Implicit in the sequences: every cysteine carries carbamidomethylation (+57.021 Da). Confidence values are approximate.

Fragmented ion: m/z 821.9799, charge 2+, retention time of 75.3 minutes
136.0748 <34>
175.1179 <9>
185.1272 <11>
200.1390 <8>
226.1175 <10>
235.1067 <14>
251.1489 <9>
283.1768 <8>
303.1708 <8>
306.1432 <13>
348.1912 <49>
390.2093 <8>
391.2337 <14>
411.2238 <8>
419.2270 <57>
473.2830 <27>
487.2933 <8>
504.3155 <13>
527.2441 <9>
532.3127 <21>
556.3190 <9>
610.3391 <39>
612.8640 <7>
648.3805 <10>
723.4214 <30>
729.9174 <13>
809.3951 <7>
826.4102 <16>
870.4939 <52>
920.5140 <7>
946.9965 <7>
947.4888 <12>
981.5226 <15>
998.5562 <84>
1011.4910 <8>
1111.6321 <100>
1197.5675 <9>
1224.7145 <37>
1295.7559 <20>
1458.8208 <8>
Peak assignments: y1 +R at 175.1179, y4 +GQL at 473.2830, y5 +H at 610.3391, y6 +L at 723.4214, y7 +F at 870.4939, y8 +Q at 998.5562, y9 +I at 1111.6321, y9^2 at 556.3190, y10 +I at 1224.7145, y10^2 at 612.8640, y11 +A at 1295.7559, y11^2 at 648.3805, y12 +Y at 1458.8208, y12^2 at 729.9174, b2 +LA at 185.1272, b3 +Y at 348.1912, b4 +A at 419.2270, b5 +I at 532.3127, b8 +IQF at 920.5140, y8-17 at 981.5226, a4 at 391.2337, a5 at 504.3155, internal AY at 235.1067, internal LH at 251.1489, internal AYA at 306.1432, imm. Y at 136.0748
Match: LAYAIIQFLHGQLR
How sure: very likely
Share of listed intensity explained: 85% | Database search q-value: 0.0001 | Taxon: Mus musculus | Residues whose order the peaks leave open: L1-A2, G11-L13

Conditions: The material is from Mus musculus. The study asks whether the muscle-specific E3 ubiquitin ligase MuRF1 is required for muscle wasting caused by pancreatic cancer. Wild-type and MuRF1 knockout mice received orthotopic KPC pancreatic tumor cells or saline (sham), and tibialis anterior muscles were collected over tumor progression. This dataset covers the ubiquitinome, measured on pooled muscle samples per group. Recorded for this sample: material: tibialis anterior muscle (pooled); extract: diGly (K-ε-GG) ubiquitin remnant peptide enrichment. Digest: trypsin. Spectra were acquired by HCD fragmentation; the instrument was Orbitrap Fusion Lumos.